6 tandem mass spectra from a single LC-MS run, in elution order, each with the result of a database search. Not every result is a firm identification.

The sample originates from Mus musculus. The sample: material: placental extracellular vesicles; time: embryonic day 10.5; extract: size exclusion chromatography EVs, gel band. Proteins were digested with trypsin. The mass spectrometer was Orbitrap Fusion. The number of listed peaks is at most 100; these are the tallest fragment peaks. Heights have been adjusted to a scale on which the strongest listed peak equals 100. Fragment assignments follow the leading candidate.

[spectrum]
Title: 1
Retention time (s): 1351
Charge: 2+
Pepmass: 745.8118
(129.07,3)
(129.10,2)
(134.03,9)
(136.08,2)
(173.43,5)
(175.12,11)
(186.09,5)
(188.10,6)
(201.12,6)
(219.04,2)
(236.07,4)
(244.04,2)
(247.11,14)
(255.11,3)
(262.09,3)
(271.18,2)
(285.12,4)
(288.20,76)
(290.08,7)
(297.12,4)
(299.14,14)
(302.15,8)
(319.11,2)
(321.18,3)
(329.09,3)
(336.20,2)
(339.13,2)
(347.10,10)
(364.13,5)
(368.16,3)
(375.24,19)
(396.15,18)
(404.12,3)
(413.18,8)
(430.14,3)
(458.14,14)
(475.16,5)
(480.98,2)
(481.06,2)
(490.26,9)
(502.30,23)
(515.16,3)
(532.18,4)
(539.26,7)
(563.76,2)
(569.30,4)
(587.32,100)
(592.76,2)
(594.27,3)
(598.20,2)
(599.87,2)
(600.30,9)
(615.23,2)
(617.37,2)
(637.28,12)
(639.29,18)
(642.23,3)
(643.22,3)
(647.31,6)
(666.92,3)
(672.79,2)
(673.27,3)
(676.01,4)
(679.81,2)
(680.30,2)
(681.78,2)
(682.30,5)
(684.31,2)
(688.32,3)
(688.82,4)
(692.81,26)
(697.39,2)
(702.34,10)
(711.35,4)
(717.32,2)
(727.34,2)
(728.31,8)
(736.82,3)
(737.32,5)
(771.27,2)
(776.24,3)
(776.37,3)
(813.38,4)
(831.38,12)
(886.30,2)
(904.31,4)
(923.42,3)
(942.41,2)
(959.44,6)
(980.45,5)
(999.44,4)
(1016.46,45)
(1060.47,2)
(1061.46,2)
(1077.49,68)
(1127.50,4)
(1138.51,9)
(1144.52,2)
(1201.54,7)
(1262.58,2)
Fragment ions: 175.12 is y1; 288.20 is y2; 375.24 is y3; 490.26 is y4; 587.32 is y5; 702.34 is y6; 831.38 is y7; 959.44 is y8; 1016.46 is y9; 1144.52 is y10; 1201.54 is y11; 681.78 is y12²⁺; 129.07 is b2; 290.08 is b3; 347.10 is b4; 475.16 is b5; 532.18 is b6; 904.31 is b9; 271.18 is y2-NH3; 569.30 is y5-H2O; 813.38 is y7-H2O; 942.41 is y8-NH3; 999.44 is y9-NH3; 1127.50 is y10-NH3; 563.76 is y10-H2O²⁺; 592.76 is y11-NH3²⁺; 672.79 is y12-H2O²⁺; 673.27 is y12-NH3²⁺; 329.09 is b4-H2O; 458.14 is b5-NH3; 515.16 is b6-NH3; 642.23 is b7-H2O; 643.22 is b7-NH3; 771.27 is b8-H2O; 886.30 is b9-H2O; 262.09 is a3; 319.11 is a4; 186.09 is int. GQ; 201.12 is int. SL; 219.04 is int. C[+58.0055]G; 404.12 is int. C[+58.0055]GQG
Peptide: GAC[+58.0055]GQGQEDPN[+0.9840]SLR - 0.90

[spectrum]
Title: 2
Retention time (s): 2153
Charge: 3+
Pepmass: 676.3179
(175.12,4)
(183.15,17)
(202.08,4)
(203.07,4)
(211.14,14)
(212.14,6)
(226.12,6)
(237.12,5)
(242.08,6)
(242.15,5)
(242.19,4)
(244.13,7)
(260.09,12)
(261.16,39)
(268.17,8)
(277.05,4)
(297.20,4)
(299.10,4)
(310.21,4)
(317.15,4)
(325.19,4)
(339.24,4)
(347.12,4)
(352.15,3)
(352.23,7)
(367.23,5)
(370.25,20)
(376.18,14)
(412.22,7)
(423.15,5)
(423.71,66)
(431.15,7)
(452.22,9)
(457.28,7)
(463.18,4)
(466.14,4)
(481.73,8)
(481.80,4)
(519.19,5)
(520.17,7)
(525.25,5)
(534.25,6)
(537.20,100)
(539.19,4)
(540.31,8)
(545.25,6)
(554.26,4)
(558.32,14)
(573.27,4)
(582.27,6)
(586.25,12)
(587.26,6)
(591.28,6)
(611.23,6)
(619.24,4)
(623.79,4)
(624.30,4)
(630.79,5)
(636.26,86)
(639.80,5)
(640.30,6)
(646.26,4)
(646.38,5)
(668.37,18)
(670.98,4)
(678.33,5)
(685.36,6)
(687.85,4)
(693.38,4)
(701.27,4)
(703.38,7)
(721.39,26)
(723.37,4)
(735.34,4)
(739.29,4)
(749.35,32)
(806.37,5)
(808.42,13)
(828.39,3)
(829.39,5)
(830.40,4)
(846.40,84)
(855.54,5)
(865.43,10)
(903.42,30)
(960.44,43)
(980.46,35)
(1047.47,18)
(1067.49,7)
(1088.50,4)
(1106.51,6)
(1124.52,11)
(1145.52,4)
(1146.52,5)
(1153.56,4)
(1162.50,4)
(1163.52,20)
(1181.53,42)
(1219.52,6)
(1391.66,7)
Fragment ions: 261.16 is y2; 376.18 is y3; 537.20 is y4; 636.26 is y5; 749.35 is y6; 846.40 is y7; 423.71 is y7²⁺; 903.42 is y8; 452.22 is y8²⁺; 960.44 is y9; 1047.47 is y10; 1162.50 is y11; 1219.52 is y12; 242.19 is b2; 370.25 is b3; 457.28 is b4; 558.32 is b5; 721.39 is b6; 808.42 is b7; 865.43 is b8; 980.46 is b9; 1067.49 is b10; 534.25 is b10²⁺; 1124.52 is b11; 1181.53 is b12; 591.28 is b12²⁺; 639.80 is b13²⁺; 1391.66 is b14; 244.13 is y2-NH3; 519.19 is y4-H2O; 520.17 is y4-NH3; 619.24 is y5-NH3; 352.23 is b3-H2O; 540.31 is b5-H2O; 703.38 is b6-H2O; 481.73 is b9-H2O²⁺; 525.25 is b10-H2O²⁺; 1106.51 is b11-H2O; 554.26 is b11-NH3²⁺; 1163.52 is b12-H2O; 582.27 is b12-H2O²⁺; 630.79 is b13-H2O²⁺; 693.38 is a6; 1153.56 is a12; 183.15 is int. PL-CO; 202.08 is int. SGG; 203.07 is int. DS; 211.14 is int. PL; 242.08 is int. SGD-H2O; 242.15 is int. IQ; 260.09 is int. SGD; 268.17 is int. GPL; 277.05 is int. C[+58.0055]N[+0.9840]; 310.21 is int. PLV; 317.15 is int. QST; 325.19 is int. GGPL; 347.12 is int. SGDS; 352.15 is int. STY; 367.23 is int. GPLV; 423.15 is int. YSGD; 586.25 is int. PLVC[+58.0055]N[+0.9840]; 587.26 is int. PLVC[+58.0055]N[+0.9840]+i; 640.30 is b13²⁺+i
Peptide: KIQSTYSGDSGGPLVC[+58.0055]N[+0.9840]NK - 0.90

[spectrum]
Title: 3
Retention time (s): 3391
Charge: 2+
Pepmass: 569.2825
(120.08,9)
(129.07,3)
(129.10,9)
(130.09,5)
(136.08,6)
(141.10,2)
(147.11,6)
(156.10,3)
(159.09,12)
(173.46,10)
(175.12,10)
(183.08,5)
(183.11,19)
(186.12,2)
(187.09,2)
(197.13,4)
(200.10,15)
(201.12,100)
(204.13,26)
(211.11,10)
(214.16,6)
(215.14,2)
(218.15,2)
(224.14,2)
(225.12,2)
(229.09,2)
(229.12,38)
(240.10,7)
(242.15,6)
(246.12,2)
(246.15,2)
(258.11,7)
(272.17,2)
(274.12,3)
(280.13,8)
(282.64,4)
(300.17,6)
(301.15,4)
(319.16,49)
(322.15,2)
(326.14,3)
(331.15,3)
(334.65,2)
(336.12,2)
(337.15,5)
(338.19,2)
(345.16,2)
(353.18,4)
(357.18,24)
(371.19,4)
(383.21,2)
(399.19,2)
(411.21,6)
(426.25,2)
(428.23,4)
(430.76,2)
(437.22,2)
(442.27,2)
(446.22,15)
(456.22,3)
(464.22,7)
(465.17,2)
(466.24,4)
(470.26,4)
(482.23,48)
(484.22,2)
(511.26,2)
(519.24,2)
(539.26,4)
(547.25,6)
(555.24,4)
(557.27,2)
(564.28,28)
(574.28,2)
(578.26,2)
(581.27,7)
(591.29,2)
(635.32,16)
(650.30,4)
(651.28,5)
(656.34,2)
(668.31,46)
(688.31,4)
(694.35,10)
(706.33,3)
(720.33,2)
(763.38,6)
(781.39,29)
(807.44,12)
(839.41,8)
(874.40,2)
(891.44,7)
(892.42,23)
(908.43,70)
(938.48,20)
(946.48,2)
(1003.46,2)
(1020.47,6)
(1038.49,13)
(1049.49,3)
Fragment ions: 147.11 is y1; 204.13 is y2; 319.16 is y3; 482.23 is y4; 668.31 is y5; 334.65 is y5²⁺; 781.39 is y6; 1038.49 is y8; 229.12 is b2; 357.18 is b3; 470.26 is b4; 656.34 is b5; 129.10 is y1-H2O; 130.09 is y1-NH3; 186.12 is y2-H2O; 301.15 is y3-H2O; 464.22 is y4-H2O; 651.28 is y5-NH3; 326.14 is y5-NH3²⁺; 892.42 is y7-NH3; 1020.47 is y8-H2O; 211.11 is b2-H2O; 201.12 is a2; 442.27 is a4; 214.16 is int. QL-CO; 240.10 is int. EQ-H2O; 242.15 is int. QL; 258.11 is int. EQ; 272.17 is int. LW-CO; 300.17 is int. LW; 336.12 is int. YN[Deamidated]G; 353.18 is int. EQL-H2O; 371.19 is int. EQL; 428.23 is int. QLW; 465.17 is int. WYN[Deamidated]; 557.27 is int. EQLW; 578.26 is int. LWYN[Deamidated]; 591.29 is int. QLWY; 136.08 is imm Y; 159.09 is imm W
Peptide: VEQLWYN[Deamidated]GK - 0.99

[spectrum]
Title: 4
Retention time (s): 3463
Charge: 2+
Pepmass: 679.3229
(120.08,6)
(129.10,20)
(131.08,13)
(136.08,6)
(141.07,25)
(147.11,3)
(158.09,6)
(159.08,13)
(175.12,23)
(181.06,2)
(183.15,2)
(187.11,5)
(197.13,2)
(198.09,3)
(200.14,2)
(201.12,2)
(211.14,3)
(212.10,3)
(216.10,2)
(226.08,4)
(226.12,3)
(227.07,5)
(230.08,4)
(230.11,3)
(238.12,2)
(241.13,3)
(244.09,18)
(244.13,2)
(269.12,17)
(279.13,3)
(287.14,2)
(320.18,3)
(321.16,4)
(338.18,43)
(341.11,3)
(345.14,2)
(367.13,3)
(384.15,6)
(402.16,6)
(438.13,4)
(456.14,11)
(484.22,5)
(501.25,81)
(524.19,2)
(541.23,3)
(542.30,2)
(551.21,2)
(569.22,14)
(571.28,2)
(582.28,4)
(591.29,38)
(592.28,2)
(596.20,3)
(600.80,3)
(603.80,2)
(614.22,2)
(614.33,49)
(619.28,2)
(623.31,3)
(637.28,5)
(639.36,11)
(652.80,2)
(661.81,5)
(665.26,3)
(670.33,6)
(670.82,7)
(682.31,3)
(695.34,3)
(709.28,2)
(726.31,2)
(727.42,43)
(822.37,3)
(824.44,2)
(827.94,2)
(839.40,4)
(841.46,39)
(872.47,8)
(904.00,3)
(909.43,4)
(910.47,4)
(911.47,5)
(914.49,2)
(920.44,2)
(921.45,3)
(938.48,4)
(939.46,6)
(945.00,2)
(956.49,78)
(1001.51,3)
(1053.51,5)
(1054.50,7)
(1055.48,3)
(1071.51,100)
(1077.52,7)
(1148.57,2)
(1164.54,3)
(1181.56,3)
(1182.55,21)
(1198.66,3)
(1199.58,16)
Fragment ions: 175.12 is y1; 338.18 is y2; 501.25 is y3; 614.33 is y4; 727.42 is y5; 841.46 is y6; 956.49 is y7; 1071.51 is y8; 1199.58 is y9; 159.08 is b2; 287.14 is b3; 402.16 is b4; 158.09 is y1-NH3; 321.16 is y2-NH3; 484.22 is y3-NH3; 824.44 is y6-NH3; 939.46 is y7-NH3; 1053.51 is y8-H2O; 1181.56 is y9-H2O; 1182.55 is y9-NH3; 591.29 is y9-H2O²⁺; 141.07 is b2-H2O; 269.12 is b3-H2O; 384.15 is b4-H2O; 726.31 is b7-H2O; 839.40 is b8-H2O; 131.08 is a2; 212.10 is int. TQ-H2O; 216.10 is int. QD-CO; 230.08 is int. N[Deamidated]N; 230.11 is int. TQ; 244.09 is int. QD; 345.14 is int. TQD; 136.08 is imm Y
Peptide: GTQDN[Deamidated]NLLYYR - 0.40; something else - 0.60

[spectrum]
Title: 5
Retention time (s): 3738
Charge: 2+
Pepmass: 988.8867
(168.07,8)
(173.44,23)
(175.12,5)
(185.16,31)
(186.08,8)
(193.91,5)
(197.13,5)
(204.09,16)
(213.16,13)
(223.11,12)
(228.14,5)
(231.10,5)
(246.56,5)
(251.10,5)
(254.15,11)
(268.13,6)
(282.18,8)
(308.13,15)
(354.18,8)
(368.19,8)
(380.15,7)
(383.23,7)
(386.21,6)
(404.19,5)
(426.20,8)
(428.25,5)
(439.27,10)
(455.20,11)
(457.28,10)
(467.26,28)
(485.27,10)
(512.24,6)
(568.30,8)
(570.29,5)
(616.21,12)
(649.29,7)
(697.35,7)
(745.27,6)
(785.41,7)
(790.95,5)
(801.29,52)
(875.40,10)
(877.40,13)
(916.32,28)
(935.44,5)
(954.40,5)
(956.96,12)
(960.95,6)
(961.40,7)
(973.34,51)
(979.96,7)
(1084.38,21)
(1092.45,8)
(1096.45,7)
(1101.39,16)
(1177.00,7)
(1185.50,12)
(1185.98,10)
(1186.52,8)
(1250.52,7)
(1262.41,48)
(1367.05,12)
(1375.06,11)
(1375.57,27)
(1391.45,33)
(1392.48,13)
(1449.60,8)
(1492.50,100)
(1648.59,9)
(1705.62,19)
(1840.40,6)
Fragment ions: 308.13 is y2; 455.20 is y3; 616.21 is y4; 801.29 is y6; 916.32 is y7; 973.34 is y8; 1101.39 is y9; 1262.41 is y10; 1391.45 is y11; 1492.50 is y12; 1648.59 is y14; 1705.62 is y15; 386.21 is b5; 485.27 is b6; 1084.38 is y9-NH3; 254.15 is b3-H2O; 368.19 is b5-H2O; 467.26 is b6-H2O; 568.30 is b7-H2O; 697.35 is b8-H2O; 457.28 is a6; 228.14 is int. LGG; 231.10 is int. TE
Peptide: GTLGGVTEC[+58.0055]QGN[+0.9840]GQC[+58.0055]FC[+58.0055]K - 0.90

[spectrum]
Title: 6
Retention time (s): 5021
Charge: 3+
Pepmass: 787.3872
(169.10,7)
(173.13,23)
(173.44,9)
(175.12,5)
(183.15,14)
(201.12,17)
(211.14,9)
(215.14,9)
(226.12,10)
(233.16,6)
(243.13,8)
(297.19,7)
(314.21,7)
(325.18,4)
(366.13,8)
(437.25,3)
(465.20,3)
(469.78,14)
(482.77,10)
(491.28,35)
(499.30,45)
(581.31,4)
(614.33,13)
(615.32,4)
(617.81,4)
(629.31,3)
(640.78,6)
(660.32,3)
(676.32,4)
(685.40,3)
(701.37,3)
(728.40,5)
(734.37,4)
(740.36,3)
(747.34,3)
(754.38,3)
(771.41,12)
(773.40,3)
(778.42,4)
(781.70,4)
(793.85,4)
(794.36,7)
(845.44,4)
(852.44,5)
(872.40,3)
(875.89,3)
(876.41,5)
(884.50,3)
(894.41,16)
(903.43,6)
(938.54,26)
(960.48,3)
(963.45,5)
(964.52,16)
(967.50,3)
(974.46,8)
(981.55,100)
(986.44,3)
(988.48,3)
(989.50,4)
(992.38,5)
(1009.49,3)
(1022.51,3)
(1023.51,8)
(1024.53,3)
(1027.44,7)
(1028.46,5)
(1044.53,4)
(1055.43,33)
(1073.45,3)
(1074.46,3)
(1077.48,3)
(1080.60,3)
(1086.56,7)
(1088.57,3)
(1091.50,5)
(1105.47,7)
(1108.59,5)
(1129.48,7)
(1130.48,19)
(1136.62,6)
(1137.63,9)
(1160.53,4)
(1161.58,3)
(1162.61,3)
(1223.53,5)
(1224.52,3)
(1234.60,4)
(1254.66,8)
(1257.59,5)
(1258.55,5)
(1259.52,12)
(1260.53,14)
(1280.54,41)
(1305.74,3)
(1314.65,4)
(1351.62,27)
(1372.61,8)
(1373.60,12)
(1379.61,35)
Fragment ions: 175.12 is y1; 499.30 is y4; 614.33 is y5; 771.41 is y6; 884.50 is y7; 981.55 is y8; 491.28 is y8²⁺; 1080.60 is y9; 1137.63 is y10; 1305.74 is y12; 660.32 is b5; 747.34 is b6; 894.41 is b7; 1055.43 is b8; 1223.53 is b10; 1280.54 is b11; 640.78 is b11²⁺; 1379.61 is b12; 754.38 is y6-NH3; 964.52 is y8-NH3; 482.77 is y8-NH3²⁺; 876.41 is b7-H2O; 1028.46 is b18-NH3²⁺; 1027.44 is a8; 1351.62 is a12; 781.70 is p-NH3³⁺; 169.10 is int. PA; 173.13 is int. LS-CO; 183.15 is int. PI-CO; 201.12 is int. LS; 211.14 is int. PI; 226.12 is int. PAG; 325.18 is int. PNI; 615.32 is y5+i; 1224.52 is b10+i
Peptide: TRQC[+58.0055]LSFC[+58.0055]PAGVPIR[+0.9840]DPNIR - 0.90